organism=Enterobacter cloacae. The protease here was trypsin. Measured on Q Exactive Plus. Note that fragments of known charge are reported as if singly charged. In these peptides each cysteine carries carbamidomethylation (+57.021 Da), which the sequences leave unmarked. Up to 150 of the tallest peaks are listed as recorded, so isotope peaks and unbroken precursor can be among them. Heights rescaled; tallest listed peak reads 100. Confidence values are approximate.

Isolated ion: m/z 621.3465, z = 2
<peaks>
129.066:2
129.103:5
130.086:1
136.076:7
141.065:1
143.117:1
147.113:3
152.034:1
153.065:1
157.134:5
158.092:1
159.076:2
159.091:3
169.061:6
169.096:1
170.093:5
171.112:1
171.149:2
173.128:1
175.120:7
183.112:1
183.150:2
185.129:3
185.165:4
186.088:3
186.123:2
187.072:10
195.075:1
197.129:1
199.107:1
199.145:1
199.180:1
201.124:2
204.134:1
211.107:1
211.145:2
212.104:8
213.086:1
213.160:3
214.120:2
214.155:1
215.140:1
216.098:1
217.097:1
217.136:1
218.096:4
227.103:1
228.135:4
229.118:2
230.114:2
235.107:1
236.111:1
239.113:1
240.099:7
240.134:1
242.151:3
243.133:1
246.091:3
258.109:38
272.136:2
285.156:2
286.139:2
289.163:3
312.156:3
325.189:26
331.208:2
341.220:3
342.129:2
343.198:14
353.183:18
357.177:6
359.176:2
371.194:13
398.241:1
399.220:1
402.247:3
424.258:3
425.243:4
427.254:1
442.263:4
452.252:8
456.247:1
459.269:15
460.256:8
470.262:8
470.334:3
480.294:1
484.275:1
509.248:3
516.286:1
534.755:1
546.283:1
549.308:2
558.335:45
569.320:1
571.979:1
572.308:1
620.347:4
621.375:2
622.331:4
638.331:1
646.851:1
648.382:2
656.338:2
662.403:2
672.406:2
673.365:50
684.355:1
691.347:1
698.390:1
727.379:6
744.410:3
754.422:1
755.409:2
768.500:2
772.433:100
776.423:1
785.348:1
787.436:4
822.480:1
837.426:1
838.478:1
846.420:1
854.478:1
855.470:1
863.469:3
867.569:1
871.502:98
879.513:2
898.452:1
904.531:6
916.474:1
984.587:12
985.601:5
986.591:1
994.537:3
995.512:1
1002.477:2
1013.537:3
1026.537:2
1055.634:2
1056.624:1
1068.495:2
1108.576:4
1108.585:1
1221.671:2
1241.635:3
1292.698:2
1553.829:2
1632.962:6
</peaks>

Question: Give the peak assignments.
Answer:
int. GA: 129.066
int. GI-CO: 143.117
int. AI-CO: 157.134
y1-NH3: 158.092
a2: 159.076
b2-H2O: 169.061
int. GI: 171.112
int. VV-CO: 171.149
y1: 175.120
int. AI: 185.129
int. IV-CO: 185.165
b2: 187.072
int. VV: 199.145
int. IV: 213.160
int. IN: 228.135
a3: 230.114
b3-H2O: 240.099
int. GAI: 242.151
b3: 258.109
y2-NH3: 272.136
int. GIN: 285.156
y2: 289.163
int. GAIV: 341.220
a4: 343.198
b4-H2O: 353.183
b4: 371.194
y3: 402.247
y8-H2O²⁺: 427.254
b5-H2O: 452.252
y4: 459.269
b5: 470.262
y5: 558.335
y6-NH3: 656.338
y6: 673.365
b7: 684.355
y7-H2O: 754.422
y7-NH3: 755.409
y7: 772.433
y8-NH3: 854.478
y8: 871.502
y9: 984.587

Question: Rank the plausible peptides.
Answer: EGAIVVDVGINR
Certainty: 99%
Alternative assignments: none close

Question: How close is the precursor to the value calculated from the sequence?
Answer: Computed m/z 621.3461, giving +0.7 ppm error.

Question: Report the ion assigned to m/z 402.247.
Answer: Ion: y3. m/z: 402.247. Corresponds to the last 3 residues (INR), charge 1+.

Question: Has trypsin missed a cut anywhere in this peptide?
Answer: Zero.

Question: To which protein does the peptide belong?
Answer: Bifunctional protein FolD (folD, A0A427KPL3), residues 223 to 234.